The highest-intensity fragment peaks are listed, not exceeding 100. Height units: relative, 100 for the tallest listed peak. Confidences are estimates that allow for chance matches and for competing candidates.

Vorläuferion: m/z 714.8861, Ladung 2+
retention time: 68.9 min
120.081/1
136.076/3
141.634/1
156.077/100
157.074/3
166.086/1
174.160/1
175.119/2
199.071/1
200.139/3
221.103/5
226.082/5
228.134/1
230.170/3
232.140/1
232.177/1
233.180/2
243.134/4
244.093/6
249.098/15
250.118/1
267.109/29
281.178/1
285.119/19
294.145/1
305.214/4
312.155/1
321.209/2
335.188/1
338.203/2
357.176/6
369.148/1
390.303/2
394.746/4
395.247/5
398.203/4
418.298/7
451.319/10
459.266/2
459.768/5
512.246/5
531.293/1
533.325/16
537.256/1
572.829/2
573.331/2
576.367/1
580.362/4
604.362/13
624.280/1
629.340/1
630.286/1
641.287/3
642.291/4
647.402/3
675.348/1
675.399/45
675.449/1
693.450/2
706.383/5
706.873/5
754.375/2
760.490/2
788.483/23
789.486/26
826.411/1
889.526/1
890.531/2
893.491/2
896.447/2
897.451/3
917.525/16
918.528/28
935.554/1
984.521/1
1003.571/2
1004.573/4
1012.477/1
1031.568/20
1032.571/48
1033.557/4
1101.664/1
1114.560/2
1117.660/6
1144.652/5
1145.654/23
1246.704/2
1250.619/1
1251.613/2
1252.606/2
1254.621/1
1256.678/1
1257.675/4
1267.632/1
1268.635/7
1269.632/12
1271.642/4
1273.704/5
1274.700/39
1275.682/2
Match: [TMTpro]-LDAAIENIEH
Assignment confidence: firm
Molecular formula: C56[13C]7H102N14[15N]2O21
Monoisotopic mass: 1427.7581 Da
Precursor mass error: -0.3 ppm
Matched intensity: 51%
Cleavages seen: 9 of 9
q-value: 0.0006
Protein match: Leucine-rich PPR motif-containing protein, mitochondrial (Lrpprc, Q6PB66)
Protein positions: 1191-1200
Residues whose order the peaks leave open: none
Explained peaks:
  156.077 y1
  200.139 NI-CO internal
  226.082 EN-H2O internal
  228.134 NI internal
  243.134 IE internal
  244.093 EN internal
  267.109 y2-H2O
  285.119 y2
  305.214 intact tag
  357.176 IEN internal
  390.303 a1
  398.203 y3
  418.298 b1
  512.246 y4
  533.325 b2
  576.367 a3
  604.362 b3
  641.287 y5
  647.402 a4
  675.399 b4
  754.375 y6
  760.490 a5
  788.483 b5
  889.526 a6
  896.447 y8
  917.525 b6
  1003.571 a7
  1031.568 b7
  1144.652 b8
  1256.678 b9-NH3
  1273.704 b9

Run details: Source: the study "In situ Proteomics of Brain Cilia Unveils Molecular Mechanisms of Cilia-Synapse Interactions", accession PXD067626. Taxon: Mus musculus. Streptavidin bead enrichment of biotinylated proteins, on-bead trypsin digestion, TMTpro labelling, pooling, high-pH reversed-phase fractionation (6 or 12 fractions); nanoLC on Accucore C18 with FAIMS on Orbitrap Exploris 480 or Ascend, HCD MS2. Sample details: extract: streptavidin-enriched biotinylated proteins; fraction: fraction 1. The proteins had been digested by trypsin. MS2 fragmentation method: HCD.